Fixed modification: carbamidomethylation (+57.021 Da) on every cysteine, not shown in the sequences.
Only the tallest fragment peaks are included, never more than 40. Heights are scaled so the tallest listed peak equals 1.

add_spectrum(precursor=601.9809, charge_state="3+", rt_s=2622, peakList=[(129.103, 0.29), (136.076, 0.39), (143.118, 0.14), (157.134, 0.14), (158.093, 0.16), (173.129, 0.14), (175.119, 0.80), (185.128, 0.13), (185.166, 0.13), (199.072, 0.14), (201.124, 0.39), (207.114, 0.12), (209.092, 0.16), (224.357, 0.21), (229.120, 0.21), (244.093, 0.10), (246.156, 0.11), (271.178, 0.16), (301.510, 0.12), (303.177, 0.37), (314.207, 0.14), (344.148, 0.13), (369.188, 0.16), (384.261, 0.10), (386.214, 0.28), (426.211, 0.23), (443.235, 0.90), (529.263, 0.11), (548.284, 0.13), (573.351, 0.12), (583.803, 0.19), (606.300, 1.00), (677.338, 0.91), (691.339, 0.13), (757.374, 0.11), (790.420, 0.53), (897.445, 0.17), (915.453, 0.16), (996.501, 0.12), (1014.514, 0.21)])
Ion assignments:
ion	m/z
y_1	175.119
y_3	386.214
y_4	443.235
y_5	606.300
y_6	677.338
y_7	790.420
b_5	529.263
b_7	757.374
b_9	915.453
b_10	1014.514
y_1-NH3	158.093
y_3-NH3	369.188
y_4-NH3	426.211
b_10-H2O	996.501
internal IA-CO	157.134
internal IA	185.128
internal DI-CO	201.124
internal DI	229.120
internal DID	344.148
immonium Y	136.076
Ranked matches:
- GKDIDLDASVIAYGPNR | 0.99
Elemental formula: C78H126N22O27 | Monoisotopic mass: 1802.9163 Da | Bond coverage: 9 of 16 | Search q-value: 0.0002

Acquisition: Sample source (organism): Streptomyces peucetius subsp. caesius. Cleavage enzyme: trypsin. The measurements used Q Exactive HF as the mass spectrometer and HCD for fragmentation.